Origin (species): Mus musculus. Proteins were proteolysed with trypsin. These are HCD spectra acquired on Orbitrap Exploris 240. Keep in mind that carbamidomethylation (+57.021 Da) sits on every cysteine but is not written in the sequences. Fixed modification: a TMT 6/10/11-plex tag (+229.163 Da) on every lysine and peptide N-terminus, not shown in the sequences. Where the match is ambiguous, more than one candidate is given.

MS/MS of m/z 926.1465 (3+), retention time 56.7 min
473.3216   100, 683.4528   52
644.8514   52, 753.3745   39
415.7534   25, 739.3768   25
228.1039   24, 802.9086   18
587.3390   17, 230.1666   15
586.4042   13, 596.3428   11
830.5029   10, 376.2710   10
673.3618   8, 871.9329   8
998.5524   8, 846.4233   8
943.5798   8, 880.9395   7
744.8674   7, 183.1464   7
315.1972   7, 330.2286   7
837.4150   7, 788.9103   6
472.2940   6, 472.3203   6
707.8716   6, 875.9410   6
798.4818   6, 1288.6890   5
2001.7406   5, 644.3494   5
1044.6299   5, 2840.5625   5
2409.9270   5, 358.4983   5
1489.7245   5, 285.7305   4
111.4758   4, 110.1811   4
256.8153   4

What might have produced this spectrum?
QKDITEN(deam)GCVSSAEDPLPK (high)

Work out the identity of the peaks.
y1 376.2710, y2 473.3216, y3 586.4042, y4 683.4528, y5 798.4818, y7 998.5524, y12^2 744.8674, b3 830.5029, b3^2 415.7534, b4 943.5798, b4^2 472.2940, b5 1044.6299, b6^2 587.3390, b7 1288.6890, b7^2 644.8514, b8^2 673.3618, b9^2 753.3745, b10^2 802.9086, b11^2 846.4233, b11-H2O^2 837.4150, b12-H2O^2 880.9395, a1 330.2286, intact tag 230.1666

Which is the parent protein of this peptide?
DENN domain-containing protein 1A (Dennd1a, Q8K382), residues 451 to 469.

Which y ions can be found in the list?
y1, y2, y3, y4, y5, y7 and y12.

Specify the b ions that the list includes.
b3, b4, b5, b6, b7, b8, b9, b10 and b11.

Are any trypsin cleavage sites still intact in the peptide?
The enzyme failed to cut after K2, giving a count of 1.